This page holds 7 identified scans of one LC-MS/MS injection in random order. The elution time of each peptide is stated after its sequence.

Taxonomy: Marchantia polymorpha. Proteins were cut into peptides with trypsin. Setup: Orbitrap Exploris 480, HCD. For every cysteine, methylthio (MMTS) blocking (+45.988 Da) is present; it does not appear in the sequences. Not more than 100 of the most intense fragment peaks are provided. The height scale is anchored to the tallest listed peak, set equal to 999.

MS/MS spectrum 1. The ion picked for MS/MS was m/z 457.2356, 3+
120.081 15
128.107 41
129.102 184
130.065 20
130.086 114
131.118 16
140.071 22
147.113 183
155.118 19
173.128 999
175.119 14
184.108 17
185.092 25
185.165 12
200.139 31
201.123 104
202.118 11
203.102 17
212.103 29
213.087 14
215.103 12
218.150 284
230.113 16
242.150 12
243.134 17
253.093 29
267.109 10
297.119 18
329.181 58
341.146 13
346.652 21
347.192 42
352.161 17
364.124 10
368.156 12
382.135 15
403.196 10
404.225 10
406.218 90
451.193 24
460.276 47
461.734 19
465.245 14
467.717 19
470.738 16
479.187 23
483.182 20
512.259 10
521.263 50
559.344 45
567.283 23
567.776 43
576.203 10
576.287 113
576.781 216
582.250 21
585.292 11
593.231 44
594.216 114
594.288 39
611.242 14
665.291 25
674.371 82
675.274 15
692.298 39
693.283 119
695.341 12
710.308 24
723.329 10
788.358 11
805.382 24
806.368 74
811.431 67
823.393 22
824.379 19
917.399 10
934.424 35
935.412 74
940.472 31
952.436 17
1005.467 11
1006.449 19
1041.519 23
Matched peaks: 129.102 y1-H2O, 130.086 y1-NH3, 147.113 y1, 173.128 a2, 200.139 y2-H2O, 201.123 b2, 202.118 internal-QT-CO, 212.103 internal-QT-H2O, 215.103 internal-DV, 218.150 y2, 230.113 internal-QT, 242.150 internal-LQ, 243.134 internal-LE, 253.093 internal-HD, 267.109 internal-EH, 329.181 b3, 347.192 y3, 352.161 internal-HDV, 364.124 internal-EHD-H2O, 368.156 internal-TEH, 382.135 internal-EHD, 406.218 y7++, 460.276 y4, 461.734 y8-H2O++, 465.245 internal-HDVL, 470.738 y8++, 483.182 internal-TEHD, 512.259 b9++, 521.263 y9++, 559.344 y5, 567.776 b10-H2O++, 576.287 y10-H2O++, 576.781 b10++, 585.292 y10++, 674.371 y6, 811.431 y7, 940.472 y8, 1041.519 y9
Top candidate: SLQTEHDVLEAK, probability 0.99
Recorded at 43.1 min

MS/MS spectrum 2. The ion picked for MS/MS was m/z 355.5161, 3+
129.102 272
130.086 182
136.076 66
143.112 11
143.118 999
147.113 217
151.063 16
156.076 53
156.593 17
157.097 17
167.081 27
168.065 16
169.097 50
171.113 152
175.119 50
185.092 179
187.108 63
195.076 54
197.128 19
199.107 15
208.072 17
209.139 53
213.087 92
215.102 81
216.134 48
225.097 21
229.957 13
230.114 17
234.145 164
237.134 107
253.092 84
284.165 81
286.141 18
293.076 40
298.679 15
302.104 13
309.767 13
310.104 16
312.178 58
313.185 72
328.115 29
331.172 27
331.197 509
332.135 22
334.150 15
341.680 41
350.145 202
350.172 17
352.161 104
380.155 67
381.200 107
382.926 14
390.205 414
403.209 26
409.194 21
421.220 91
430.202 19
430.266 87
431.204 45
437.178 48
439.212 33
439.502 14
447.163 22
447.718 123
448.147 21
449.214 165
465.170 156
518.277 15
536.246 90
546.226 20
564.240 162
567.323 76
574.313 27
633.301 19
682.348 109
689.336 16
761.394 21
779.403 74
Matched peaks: 129.102 y1-H2O, 130.086 y1-NH3, 143.118 a2, 147.113 y1, 157.097 y3-H2O++, 167.081 internal-PS-H2O, 171.113 b2, 185.092 internal-PS, 187.108 internal-VD-CO, 197.128 internal-VP, 209.139 internal-HV-CO, 213.087 internal-DP, 215.102 internal-VD, 216.134 y2-H2O, 225.097 internal-DH-CO, 234.145 y2, 237.134 internal-HV, 253.092 internal-DH, 284.165 y5++, 286.141 b3, 313.185 y3-H2O, 328.115 internal-DPD, 331.197 y3, 341.680 y6++, 350.145 internal-PDH, 352.161 internal-DHV, 381.200 y7-H2O++, 390.205 y7++, 421.220 internal-HVPS, 430.266 y4, 447.718 y8++, 449.214 internal-PDHV, 465.170 internal-DPDH, 567.323 y5, 633.301 internal-PDHVPS, 682.348 y6, 761.394 y7-H2O, 779.403 y7
Top candidate: AVDPDHVPSK, probability 0.99
Recorded at 23.7 min

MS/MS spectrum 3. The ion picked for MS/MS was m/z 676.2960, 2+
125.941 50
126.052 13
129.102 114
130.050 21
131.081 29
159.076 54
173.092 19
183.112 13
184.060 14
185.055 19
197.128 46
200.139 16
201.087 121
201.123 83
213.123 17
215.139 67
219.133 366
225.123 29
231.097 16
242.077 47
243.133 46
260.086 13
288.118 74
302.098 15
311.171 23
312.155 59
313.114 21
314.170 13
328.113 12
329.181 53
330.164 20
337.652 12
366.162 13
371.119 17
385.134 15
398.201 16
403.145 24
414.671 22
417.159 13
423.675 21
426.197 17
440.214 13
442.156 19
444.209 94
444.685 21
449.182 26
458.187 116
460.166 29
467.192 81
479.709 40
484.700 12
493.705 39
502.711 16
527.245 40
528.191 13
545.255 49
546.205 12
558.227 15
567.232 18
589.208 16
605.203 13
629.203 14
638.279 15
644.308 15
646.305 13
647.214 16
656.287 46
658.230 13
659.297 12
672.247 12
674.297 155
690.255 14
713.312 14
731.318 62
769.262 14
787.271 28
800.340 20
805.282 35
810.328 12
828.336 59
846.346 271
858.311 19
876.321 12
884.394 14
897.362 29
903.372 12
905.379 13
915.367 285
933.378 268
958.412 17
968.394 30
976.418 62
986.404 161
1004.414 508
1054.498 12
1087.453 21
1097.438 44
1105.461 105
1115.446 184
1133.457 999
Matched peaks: 131.081 internal-SA-CO, 159.076 internal-SA, 173.092 internal-AE-CO, 183.112 b2-NH3, 200.139 b2, 201.087 internal-AE, 201.123 y2-H2O, 215.139 internal-EL-CO, 219.133 y2, 225.123 internal-EL-H2O, 231.097 internal-TE, 242.077 internal-GDS-H2O, 243.133 internal-EL, 260.086 internal-GDS, 288.118 internal-TEG, 302.098 internal-EGD, 311.171 b3-H2O, 312.155 b3-NH3, 314.170 internal-AEL, 329.181 b3, 330.164 y3-H2O, 337.652 b6++, 366.162 b7++, 403.145 internal-DTEG, 414.671 b8-H2O++, 417.159 internal-AEDT, 423.675 b8++, 426.197 b4-H2O, 444.209 b4, 458.187 b9-H2O++, 467.192 b9++, 493.705 b10-H2O++, 502.711 b10++, 527.245 b5-H2O, 545.255 b5, 558.227 b11-H2O++, 567.232 b11++, 646.305 a6, 656.287 b6-H2O, 674.297 b6, 713.312 b7-H2O, 731.318 b7, 828.336 b8-H2O, 846.346 b8, 905.379 a9, 915.367 b9-H2O, 933.378 b9, 976.418 a10, 986.404 b10-H2O, 1004.414 b10, 1105.461 a11, 1115.446 b11-H2O, 1133.457 b11
Top candidate: KAEDTEGDSAELS, probability 0.99
Recorded at 31.1 min

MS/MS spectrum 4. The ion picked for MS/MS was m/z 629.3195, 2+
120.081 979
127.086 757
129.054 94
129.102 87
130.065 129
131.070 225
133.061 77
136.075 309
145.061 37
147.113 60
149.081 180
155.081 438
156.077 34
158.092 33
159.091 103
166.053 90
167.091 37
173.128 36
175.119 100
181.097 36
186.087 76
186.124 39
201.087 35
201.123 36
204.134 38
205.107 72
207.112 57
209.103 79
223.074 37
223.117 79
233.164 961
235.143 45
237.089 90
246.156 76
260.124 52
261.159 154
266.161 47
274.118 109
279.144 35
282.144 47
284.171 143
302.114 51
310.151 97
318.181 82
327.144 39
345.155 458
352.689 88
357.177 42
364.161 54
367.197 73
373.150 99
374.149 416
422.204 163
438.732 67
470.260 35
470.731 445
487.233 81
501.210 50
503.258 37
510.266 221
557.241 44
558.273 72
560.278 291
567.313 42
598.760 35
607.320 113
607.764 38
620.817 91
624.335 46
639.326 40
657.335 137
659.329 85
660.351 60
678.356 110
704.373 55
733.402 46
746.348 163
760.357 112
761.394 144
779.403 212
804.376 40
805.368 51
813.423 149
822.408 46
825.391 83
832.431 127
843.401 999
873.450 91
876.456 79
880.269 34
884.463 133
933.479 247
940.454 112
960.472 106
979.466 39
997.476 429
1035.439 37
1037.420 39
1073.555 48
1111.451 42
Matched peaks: 120.081 immonium F, 127.086 internal-GP-CO, 155.081 internal-GP, 166.053 y1, 209.103 internal-HA, 233.164 a2, 237.089 y2, 260.124 internal-STA, 261.159 b2, 282.144 internal-PPS, 310.151 y3-CH4SO, 318.181 b3, 357.177 internal-PSTA, 374.149 y3, 422.204 y8++, 438.732 y9-CH4SO++, 470.260 internal-PSTAI, 470.731 y9++, 487.233 y4, 558.273 y5, 567.313 internal-PPSTAI, 607.320 internal-PSTAIH, 746.348 y7, 779.403 y8-CH4SO, 825.391 y8-H2O, 843.401 y8, 876.456 y9-CH4SO, 933.479 y10-CH4SO, 940.454 y9, 979.466 y10-H2O, 997.476 y10
Top candidate: FIGPPSTAIHAM[+15.9949], probability 0.99
Recorded at 64.9 min

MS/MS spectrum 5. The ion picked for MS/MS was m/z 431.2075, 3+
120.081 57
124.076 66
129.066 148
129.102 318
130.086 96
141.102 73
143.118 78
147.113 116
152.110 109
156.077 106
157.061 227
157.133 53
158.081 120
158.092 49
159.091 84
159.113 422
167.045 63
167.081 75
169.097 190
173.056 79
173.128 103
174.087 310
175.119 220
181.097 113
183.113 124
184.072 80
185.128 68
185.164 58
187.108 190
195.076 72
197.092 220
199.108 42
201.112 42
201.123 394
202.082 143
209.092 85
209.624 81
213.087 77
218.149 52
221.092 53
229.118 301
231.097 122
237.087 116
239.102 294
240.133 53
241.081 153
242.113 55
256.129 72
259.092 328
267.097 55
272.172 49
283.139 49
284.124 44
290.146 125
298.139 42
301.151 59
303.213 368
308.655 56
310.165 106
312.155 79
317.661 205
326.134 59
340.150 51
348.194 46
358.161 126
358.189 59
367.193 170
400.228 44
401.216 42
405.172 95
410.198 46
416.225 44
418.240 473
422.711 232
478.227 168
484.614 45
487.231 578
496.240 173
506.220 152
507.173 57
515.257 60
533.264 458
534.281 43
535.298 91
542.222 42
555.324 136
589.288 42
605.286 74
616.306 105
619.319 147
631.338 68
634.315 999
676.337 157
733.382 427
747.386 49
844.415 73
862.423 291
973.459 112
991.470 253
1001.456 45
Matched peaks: 129.102 y1-H2O, 130.086 y1-NH3, 147.113 y1, 152.110 y2++, 159.113 internal-SV-CO, 169.097 internal-SV-H2O, 173.128 internal-VT-CO, 174.087 a2, 183.113 internal-VT-H2O, 184.072 b2-H2O, 187.108 internal-SV, 201.112 y3-NH3++, 201.123 internal-VT, 202.082 b2, 209.624 y3++, 229.118 internal-VE, 231.097 internal-EE-CO, 241.081 internal-EE-H2O, 259.092 internal-EE, 283.139 b3-H2O, 284.124 b3-NH3, 301.151 b3, 303.213 y2, 308.655 y5-H2O++, 317.661 y5++, 340.150 internal-VEE-H2O, 358.161 internal-VEE, 358.189 y6-H2O++, 367.193 y6++, 400.228 y3-H2O, 401.216 y3-NH3, 418.240 y3, 422.711 y7-H2O++, 487.231 y8-H2O++, 496.240 y8++, 515.257 y4-H2O, 533.264 y4, 589.288 y10++, 616.306 y5-H2O, 634.315 y5, 733.382 y6, 844.415 y7-H2O, 862.423 y7, 973.459 y8-H2O, 991.470 y8
Top candidate: NSVEEVTDDRK, probability 0.99
Recorded at 26.1 min

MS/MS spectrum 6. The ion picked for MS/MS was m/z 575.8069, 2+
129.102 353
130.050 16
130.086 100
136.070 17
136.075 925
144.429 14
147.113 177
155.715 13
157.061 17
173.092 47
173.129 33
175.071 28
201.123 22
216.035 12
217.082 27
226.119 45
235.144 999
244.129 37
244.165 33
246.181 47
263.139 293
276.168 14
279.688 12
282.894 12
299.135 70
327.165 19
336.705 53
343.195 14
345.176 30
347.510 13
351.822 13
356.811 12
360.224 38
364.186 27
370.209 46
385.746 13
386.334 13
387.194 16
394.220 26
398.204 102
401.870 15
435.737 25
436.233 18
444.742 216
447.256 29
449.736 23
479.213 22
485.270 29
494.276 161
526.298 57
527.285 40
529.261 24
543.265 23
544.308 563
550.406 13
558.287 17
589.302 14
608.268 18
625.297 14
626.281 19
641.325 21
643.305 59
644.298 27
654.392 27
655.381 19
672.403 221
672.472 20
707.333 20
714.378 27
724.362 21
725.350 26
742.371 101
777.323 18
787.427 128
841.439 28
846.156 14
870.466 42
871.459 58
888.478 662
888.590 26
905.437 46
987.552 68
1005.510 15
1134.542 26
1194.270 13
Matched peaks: 129.102 y1-H2O, 130.086 y1-NH3, 136.075 immonium Y, 147.113 y1, 173.129 internal-VT-CO, 201.123 internal-VT, 217.082 internal-TD, 235.144 a2, 244.129 internal-DK, 246.181 y2, 263.139 b2, 299.135 internal-PSN, 327.165 internal-TDK-H2O, 336.705 y6++, 343.195 y3-NH3, 345.176 internal-TDK, 360.224 y3, 364.186 b3, 387.194 b7-H2O++, 394.220 y7++, 398.204 internal-PSNV, 435.737 y8-H2O++, 436.233 y8-NH3++, 444.742 y8++, 447.256 y4, 479.213 b4, 485.270 y9-H2O++, 494.276 y9++, 526.298 y5-H2O, 527.285 y5-NH3, 544.308 y5, 589.302 b5-H2O, 654.392 y6-H2O, 655.381 y6-NH3, 672.403 y6, 787.427 y7, 870.466 y8-H2O, 871.459 y8-NH3, 888.478 y8, 905.437 b8, 987.552 y9
Top candidate: YVTDKPSNVK, probability 0.99
Recorded at 20.6 min

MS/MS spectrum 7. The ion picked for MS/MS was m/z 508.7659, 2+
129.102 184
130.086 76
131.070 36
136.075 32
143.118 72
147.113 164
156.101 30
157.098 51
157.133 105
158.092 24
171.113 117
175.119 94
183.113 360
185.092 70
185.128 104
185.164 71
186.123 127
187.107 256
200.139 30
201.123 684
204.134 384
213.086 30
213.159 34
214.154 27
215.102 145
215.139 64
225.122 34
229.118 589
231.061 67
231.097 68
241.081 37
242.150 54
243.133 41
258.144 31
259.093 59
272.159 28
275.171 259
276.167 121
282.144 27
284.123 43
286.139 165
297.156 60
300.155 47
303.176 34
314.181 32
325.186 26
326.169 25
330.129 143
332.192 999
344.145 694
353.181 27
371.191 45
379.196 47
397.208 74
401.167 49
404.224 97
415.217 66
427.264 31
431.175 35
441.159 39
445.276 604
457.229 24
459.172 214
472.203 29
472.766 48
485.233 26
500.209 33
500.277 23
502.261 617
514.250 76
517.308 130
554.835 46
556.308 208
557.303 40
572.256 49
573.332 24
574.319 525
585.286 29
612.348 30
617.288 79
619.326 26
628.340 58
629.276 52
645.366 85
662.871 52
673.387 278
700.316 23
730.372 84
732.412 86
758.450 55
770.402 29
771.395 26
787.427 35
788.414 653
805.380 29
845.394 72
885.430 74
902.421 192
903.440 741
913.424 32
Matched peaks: 129.102 y1-H2O, 130.086 y1-NH3, 143.118 internal-IG-CO, 147.113 y1, 171.113 internal-IG, 186.123 y2-H2O, 187.107 y2-NH3, 201.123 a2, 204.134 y2, 215.102 internal-DV, 215.139 internal-Q[+0.9840]I-CO, 229.118 b2, 231.061 internal-DD, 242.150 internal-IGA, 243.133 internal-Q[+0.9840]I, 258.144 y3-NH3, 275.171 y3, 300.155 internal-Q[+0.9840]IG, 314.181 y4-H2O, 330.129 internal-DDV, 332.192 y4, 344.145 b3, 371.191 internal-Q[+0.9840]IGA, 445.276 y5, 457.229 internal-DVQ[+0.9840]I, 459.172 internal-DDVQ[+0.9840], 572.256 b5, 574.319 y6, 673.387 y7, 770.402 y8-H2O, 771.395 y8-NH3, 788.414 y8, 885.430 y9-H2O, 903.440 y9
Top candidate: LDDVQ[+0.9840]IGAGK, probability 0.99
Recorded at 48.9 min